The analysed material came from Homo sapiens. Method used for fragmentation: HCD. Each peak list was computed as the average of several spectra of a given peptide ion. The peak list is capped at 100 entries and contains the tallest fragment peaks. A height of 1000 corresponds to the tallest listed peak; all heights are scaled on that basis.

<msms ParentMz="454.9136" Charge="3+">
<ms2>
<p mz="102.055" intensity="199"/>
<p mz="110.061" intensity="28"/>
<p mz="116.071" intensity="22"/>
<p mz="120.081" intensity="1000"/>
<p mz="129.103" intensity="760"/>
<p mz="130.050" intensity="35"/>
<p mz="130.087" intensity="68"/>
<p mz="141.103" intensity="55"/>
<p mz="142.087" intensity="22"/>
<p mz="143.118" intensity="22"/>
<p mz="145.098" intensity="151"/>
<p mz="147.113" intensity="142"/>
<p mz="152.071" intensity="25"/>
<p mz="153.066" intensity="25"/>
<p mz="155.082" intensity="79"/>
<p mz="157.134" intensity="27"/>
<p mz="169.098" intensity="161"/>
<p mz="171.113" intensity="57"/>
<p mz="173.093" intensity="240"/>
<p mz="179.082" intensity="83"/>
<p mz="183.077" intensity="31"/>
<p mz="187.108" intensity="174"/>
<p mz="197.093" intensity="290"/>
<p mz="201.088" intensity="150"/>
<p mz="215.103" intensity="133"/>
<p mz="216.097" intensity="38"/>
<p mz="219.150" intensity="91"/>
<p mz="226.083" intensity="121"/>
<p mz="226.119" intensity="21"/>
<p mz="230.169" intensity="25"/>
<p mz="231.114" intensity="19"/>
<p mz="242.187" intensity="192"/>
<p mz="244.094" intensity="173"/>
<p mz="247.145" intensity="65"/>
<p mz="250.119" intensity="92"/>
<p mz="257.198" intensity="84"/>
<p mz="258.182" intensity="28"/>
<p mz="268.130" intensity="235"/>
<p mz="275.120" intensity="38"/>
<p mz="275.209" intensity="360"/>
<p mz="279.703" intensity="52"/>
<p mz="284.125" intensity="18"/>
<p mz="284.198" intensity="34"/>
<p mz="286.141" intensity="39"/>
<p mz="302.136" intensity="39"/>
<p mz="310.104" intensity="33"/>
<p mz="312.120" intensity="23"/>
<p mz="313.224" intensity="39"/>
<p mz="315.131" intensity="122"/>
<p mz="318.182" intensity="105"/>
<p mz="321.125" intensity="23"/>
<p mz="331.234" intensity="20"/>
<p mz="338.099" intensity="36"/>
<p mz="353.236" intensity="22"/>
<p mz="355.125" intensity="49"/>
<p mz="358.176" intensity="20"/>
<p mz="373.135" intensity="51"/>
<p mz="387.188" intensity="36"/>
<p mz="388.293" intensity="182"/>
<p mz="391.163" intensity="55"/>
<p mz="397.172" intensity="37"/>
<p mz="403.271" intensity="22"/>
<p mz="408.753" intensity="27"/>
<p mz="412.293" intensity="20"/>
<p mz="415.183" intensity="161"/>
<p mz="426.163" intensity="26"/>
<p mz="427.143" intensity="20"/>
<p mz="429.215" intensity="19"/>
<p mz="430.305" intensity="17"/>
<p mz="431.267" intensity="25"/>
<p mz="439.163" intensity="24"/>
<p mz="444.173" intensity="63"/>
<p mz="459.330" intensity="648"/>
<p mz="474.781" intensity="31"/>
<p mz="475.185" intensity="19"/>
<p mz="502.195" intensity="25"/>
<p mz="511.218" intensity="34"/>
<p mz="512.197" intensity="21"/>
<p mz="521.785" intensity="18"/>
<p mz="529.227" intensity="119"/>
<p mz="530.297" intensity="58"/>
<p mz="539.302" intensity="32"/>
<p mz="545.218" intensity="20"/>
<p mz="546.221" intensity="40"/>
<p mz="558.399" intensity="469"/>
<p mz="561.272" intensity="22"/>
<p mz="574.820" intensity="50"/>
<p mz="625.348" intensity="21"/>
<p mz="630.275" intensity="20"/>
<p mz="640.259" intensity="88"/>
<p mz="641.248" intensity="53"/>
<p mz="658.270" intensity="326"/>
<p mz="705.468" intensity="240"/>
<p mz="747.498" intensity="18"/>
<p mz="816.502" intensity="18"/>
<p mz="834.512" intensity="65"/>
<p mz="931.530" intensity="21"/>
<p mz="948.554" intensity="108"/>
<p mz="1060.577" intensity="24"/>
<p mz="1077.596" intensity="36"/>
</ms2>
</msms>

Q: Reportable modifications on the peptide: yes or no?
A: Yes - acetylation on the N-terminus.

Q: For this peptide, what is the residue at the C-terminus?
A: Lysine [K].

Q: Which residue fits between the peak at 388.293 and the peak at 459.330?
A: The interval measures 71.037 and matches alanine (A), residue mass 71.037.

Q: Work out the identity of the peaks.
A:
y1: 147.113
y2: 275.209
y3: 388.293
y4: 459.330
y4++: 230.169
y5: 558.399
y5++: 279.703
y6: 705.468
y6++: 353.236
y7: 834.512
y8: 948.554
y8++: 474.781
y9: 1077.596
y9++: 539.302
y10++: 574.820
y11++: 625.348
b2: 215.103
b3: 286.141
b4: 415.183
b5: 529.227
b6: 658.270
y1-H2O: 129.103
y1-NH3: 130.087
y2-H2O: 257.198
y2-NH3: 258.182
y7-H2O: 816.502
y7-H2O++: 408.753
y8-NH3: 931.530
y9-NH3: 1060.577
y9-H2O++: 530.297
b2-H2O: 197.093
b3-H2O: 268.130
b4-H2O: 397.172
b5-H2O: 511.218
b5-NH3: 512.197
b6-H2O: 640.259
b6-NH3: 641.248
a2: 187.108
a4: 387.188
a6: 630.275
VA-CO internal: 143.118
TA-CO internal: 145.098
TA-H2O internal: 155.082
VA internal: 171.113
TA internal: 173.093
AE-H2O internal: 183.077
AE internal: 201.088
EN-CO internal: 216.097
FV-CO internal: 219.150
EN-H2O internal: 226.083
LK internal: 242.187
EN internal: 244.094
FV internal: 247.145
TAE-H2O internal: 284.125
VAL internal: 284.198
TAE internal: 302.136
ALK internal: 313.224
AEN internal: 315.131
FVA internal: 318.182
ENE-H2O internal: 355.125
ENE internal: 373.135
NEF internal: 391.163
VALK internal: 412.293
FVAL internal: 431.267
AENE internal: 444.173
imm. E: 102.055
imm. F: 120.081

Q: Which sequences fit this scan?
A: [+42.0106]-ATAENEFVALKK
How sure: secure, 99%

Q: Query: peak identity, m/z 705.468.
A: Ion: y6. m/z: 705.468. Corresponds to the last 6 residues (FVALKK), charge 1+.

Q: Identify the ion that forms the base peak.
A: m/z 120.081 is identified as imm. F, representing the immonium ion of phenylalanine.

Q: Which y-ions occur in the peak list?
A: y1, y2, y3, y4, y5, y6, y7, y8, y9, y10 and y11.